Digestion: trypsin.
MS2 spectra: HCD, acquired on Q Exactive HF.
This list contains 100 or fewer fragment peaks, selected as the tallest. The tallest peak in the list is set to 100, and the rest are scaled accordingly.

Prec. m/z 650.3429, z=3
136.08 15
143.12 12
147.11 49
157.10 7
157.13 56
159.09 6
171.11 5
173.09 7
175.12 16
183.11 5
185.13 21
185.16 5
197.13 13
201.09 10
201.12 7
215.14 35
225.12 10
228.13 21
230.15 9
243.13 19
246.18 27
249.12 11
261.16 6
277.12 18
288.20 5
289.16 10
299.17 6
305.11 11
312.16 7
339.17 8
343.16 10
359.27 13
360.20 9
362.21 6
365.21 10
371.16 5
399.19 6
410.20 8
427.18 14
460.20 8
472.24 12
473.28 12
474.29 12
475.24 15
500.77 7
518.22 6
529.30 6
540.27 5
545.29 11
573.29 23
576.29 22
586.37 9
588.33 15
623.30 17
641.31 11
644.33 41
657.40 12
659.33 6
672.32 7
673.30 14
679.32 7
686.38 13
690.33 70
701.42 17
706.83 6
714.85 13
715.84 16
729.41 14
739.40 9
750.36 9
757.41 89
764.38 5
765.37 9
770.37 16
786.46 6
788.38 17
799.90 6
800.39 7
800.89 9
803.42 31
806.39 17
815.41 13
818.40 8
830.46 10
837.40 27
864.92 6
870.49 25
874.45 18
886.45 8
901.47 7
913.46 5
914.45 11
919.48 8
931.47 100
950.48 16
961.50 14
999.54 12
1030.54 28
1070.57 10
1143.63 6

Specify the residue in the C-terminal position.
Arginine, written R.

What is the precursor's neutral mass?
That works out to 1948.007 Da: (m/z − 1.00728) × 3.

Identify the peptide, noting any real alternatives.
1. ELSDLTFLVGAINTWNR (secure, 99%)

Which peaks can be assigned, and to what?
159.09 Imm-W; 175.12 y1+; 215.14 a2+; 225.12 b2-H2O+; 228.13 int VGA; 243.13 b2+; 289.16 y2+; 299.17 int AIN; 312.16 b3-H2O+; 362.21 int LTF; 427.18 b4-H2O+; 475.24 y3+; 540.27 b5-H2O+; 576.29 y4+; 641.31 b6-H2O+; 672.32 y5-H2O+; 673.30 y5-NH3+; 690.33 y5+; 788.38 b7-H2O+; 803.42 y6+; 806.39 b7+; 874.45 y7+; 901.47 b8-H2O+; 913.46 y8-H2O+; 914.45 y8-NH3+; 919.48 b8+; 931.47 y8+; 1030.54 y9+; 1143.63 y10+

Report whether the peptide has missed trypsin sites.
None.

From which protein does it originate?
Carboxymuconolactone decarboxylase family protein (H16_B1405, Q0K1D0), residues 119 to 135.

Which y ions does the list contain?
y1, y2, y3, y4, y5, y6, y7, y8, y9 and y10.